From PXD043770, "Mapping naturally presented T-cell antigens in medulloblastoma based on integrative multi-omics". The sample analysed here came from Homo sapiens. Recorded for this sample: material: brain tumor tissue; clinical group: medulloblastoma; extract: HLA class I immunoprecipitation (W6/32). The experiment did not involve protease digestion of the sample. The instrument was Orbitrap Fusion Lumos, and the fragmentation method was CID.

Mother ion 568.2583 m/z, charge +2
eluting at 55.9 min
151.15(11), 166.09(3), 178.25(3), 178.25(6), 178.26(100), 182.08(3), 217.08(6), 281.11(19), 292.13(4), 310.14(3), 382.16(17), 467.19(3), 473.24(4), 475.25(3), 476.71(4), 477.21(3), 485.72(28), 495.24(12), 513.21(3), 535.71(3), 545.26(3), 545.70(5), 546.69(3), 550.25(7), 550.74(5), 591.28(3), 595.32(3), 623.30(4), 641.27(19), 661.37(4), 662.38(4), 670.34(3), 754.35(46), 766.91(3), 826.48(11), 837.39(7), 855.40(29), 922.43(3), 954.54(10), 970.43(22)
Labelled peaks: 166.09 [y_1+ +F], 281.11 [y_2+ +D], 382.16 [y_3+ +T], 495.24 [y_4+ +I], 623.30 [y_5+ +Q], 513.21 [b_4+], 641.27 [b_5+ +Q], 754.35 [b_6+ +I], 855.40 [b_7+ +T], 970.43 [b_8+ +D], 485.72 [b_8++], 837.39 [b_7-H2O+], 476.71 [b_8-H2O++], 477.21 [b_8-NH3++], 217.08 [int(TD)]
Candidates, best first:
- DM(ox)HIQITDF	99%
Mods: oxidation on M2; Elemental formula: C49H74N12O17S; Precursor mass error: +0.4 ppm; Backbone bonds with an ion: 5 of 8; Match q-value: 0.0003; Species: Homo sapiens; Observed mass: 1134.502 Da